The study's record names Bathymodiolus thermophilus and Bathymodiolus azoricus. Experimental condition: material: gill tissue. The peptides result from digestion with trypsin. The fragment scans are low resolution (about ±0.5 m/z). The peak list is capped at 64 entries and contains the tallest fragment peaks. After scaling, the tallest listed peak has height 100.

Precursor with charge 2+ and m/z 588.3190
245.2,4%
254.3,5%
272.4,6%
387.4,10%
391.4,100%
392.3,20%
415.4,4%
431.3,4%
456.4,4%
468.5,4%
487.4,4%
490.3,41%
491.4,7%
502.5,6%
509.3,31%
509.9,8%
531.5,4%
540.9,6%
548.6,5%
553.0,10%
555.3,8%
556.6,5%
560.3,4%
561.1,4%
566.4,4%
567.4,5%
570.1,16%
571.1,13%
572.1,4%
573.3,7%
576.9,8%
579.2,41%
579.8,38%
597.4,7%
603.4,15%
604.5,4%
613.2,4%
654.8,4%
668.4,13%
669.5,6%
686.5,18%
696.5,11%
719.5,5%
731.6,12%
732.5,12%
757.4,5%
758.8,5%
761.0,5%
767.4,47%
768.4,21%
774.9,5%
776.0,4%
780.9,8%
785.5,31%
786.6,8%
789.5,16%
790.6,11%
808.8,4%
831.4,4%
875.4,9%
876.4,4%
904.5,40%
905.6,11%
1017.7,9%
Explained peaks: 391.4 = y3; 490.3 = y4; 603.4 = y5; 732.5 = y6; 789.5 = y7; 904.5 = y8; 1017.7 = y9; 509.3 = y9++; 553.0 = y10++; 387.4 = b4; 573.3 = b6; 686.5 = b7; 785.5 = b8; 254.3 = b3-H2O; 555.3 = b6-H2O; 668.4 = b7-H2O; 767.4 = b8-H2O; 579.2 = precursor-H2O++; 392.3 = y3 13C; 491.4 = y4 13C; 604.5 = y5 13C; 669.5 = b7-H2O 13C; 768.4 = b8-H2O 13C; 786.6 = b8 13C; 905.6 = y8 13C
Candidate: ASIDGEIVPFK
Conf.: very high
Competing matches: n/a
Modifications: none; Error: +0.0 ppm; Cleavages seen: 8 of 10; Observed mass: 1174.623 Da; Residues whose order the peaks leave open: P9-K11